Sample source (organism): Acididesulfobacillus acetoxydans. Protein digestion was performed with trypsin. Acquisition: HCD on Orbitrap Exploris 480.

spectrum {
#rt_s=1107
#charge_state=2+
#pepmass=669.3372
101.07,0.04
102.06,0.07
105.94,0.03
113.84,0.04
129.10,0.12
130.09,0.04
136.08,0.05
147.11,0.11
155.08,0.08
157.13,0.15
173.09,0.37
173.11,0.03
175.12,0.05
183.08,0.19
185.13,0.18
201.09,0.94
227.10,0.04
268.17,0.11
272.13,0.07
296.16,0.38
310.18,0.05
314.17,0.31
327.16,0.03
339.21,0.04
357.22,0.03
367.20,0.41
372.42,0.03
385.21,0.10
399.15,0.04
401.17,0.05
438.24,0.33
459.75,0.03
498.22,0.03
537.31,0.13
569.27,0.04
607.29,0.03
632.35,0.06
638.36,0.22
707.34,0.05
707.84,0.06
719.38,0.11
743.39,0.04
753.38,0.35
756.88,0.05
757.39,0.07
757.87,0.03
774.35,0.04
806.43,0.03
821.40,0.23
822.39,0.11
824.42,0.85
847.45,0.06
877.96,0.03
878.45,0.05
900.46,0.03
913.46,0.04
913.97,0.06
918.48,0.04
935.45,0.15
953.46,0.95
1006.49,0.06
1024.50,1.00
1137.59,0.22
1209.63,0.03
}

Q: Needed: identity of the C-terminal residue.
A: K = lysine.

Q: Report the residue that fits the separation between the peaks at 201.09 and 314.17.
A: The gap equals 113.08 and corresponds to leucine or isoleucine (L/I), which has a residue mass of 113.08.

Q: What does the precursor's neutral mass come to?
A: 1336.660 Da [(m/z − 1.00728) × 2].

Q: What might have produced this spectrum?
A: EALAEADTVAGYK
How sure: 99%

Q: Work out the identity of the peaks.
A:
y1	147.11
y2	310.18
y3	367.20
y4	438.24
y5	537.31
y6	638.36
y7	753.38
y8	824.42
y9	953.46
y10	1024.50
y11	1137.59
b2	201.09
b3	314.17
b4	385.21
y1-18	129.10
y1-17	130.09
y9-18	935.45
y10-18	1006.49
b2-18	183.08
b3-18	296.16
a1	102.06
a2	173.09
a4	357.22
int AL-28	157.13
int AL	185.13
int AEA	272.13
imm(Y)	136.08